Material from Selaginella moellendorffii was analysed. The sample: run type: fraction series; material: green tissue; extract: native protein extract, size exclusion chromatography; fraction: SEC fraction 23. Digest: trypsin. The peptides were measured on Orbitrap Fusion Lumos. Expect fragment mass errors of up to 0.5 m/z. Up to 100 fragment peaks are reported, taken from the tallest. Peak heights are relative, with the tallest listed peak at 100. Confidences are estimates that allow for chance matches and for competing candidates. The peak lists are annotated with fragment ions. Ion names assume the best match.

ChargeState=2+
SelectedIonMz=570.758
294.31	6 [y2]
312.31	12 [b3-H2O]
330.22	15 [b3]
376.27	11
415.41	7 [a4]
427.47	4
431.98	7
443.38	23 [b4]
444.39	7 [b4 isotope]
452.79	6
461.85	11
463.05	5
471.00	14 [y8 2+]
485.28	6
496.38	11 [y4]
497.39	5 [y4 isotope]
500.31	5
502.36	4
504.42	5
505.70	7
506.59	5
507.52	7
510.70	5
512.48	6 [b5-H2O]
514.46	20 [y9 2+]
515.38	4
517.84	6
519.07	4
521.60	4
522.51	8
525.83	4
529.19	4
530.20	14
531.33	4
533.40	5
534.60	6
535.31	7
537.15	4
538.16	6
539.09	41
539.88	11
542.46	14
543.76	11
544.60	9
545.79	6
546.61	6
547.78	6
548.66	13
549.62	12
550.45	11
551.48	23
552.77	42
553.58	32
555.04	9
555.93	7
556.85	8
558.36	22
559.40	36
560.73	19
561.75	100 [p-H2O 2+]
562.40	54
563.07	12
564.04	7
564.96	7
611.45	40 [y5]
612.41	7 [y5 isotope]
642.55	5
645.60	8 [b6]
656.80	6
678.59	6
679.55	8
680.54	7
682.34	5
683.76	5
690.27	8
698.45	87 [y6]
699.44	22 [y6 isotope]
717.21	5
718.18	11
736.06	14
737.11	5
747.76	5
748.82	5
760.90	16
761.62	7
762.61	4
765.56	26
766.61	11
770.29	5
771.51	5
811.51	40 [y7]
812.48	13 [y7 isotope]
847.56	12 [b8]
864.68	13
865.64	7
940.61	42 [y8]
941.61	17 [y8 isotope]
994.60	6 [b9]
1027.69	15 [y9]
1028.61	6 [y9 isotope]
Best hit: LSELSDSDM[Oxidation]K, 0.99
Modifications: oxidation on M9
Molecular formula: C45H77N11O21S
Monoisotopic mass: 1139.5016 Da
Cleavages seen: 8 of 9
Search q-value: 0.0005
Protein: histidinol dehydrogenase (SELMODRAFT_96933, D8RLE5)
Organism: Selaginella moellendorffii
Observed mass: 1139.501 Da